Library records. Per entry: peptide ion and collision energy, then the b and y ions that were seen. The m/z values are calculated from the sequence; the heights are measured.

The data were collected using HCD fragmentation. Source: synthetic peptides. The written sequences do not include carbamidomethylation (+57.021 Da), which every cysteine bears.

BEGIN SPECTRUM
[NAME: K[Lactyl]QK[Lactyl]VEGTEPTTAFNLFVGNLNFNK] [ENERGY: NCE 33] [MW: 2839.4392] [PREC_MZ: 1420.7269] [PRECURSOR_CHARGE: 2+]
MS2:
- ion at 147.113, 2 = y1
- ion at 261.156, 12 = y2
- ion at 329.182, 61 = b2
- ion at 408.224, 12 = y3
- ion at 522.267, 19 = y4
- ion at 529.298, 100 = b3
- ion at 628.366, 21 = b4
- ion at 635.351, 10 = y5
- ion at 749.394, 8 = y6
- ion at 749.396, 8 = y13²⁺
- ion at 757.409, 8 = b5
- ion at 806.416, 53 = y7
- ion at 814.430, 2 = b6
- ion at 905.484, 27 = y8
- ion at 915.478, 4 = b7
- ion at 1044.521, 4 = b8
- ion at 1052.552, 25 = y9
- ion at 1103.555, 1 = b19²⁺
- ion at 1165.636, 8 = y10
- ion at 1242.621, 1 = b10
- ion at 1279.679, 10 = y11
- ion at 1290.653, 1 = b22²⁺
- ion at 1414.706, 1 = b12
- ion at 1426.748, 8 = y12
- ion at 1497.785, 5 = y13
- ion at 1598.833, 3 = y14
- ion at 1699.880, 1 = y15
- ion at 1796.933, 14 = y16
- ion at 1925.976, 2 = y17
END SPECTRUM

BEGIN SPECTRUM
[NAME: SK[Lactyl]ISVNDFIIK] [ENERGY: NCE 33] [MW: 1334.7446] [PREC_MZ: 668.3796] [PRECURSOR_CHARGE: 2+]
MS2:
- ion at 147.113, 14 = y1
- ion at 260.197, 13 = y2
- ion at 288.155, 100 = b2
- ion at 373.281, 7 = y3
- ion at 401.239, 17 = b3
- ion at 488.271, 1 = b4
- ion at 520.349, 12 = y4
- ion at 635.376, 4 = y5
- ion at 701.383, 1 = b6
- ion at 749.419, 14 = y6
- ion at 816.410, 1 = b7
- ion at 848.488, 11 = y7
- ion at 935.520, 68 = y8
- ion at 1048.604, 61 = y9
END SPECTRUM

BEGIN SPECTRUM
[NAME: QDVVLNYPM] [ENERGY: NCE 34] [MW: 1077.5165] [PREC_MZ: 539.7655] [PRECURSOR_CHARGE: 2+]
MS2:
- ion at 150.058, 2 = y1
- ion at 244.093, 12 = b2
- ion at 247.111, 100 = y2
- ion at 343.161, 18 = b3
- ion at 410.174, 4 = y3
- ion at 442.230, 11 = b4
- ion at 555.314, 3 = b5
- ion at 669.357, 4 = b6
- ion at 832.420, 1 = b7
END SPECTRUM

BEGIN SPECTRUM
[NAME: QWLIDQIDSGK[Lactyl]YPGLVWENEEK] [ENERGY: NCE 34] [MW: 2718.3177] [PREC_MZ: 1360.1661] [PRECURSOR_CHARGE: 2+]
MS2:
- ion at 147.113, 23 = y1
- ion at 315.145, 63 = b2
- ion at 405.198, 11 = y3
- ion at 428.229, 70 = b3
- ion at 519.241, 48 = y4
- ion at 648.284, 38 = y5
- ion at 656.340, 15 = b5
- ion at 834.363, 92 = y6
- ion at 933.431, 26 = y7
- ion at 1200.589, 100 = y10
- ion at 1363.653, 30 = y11
- ion at 1620.790, 43 = y13
END SPECTRUM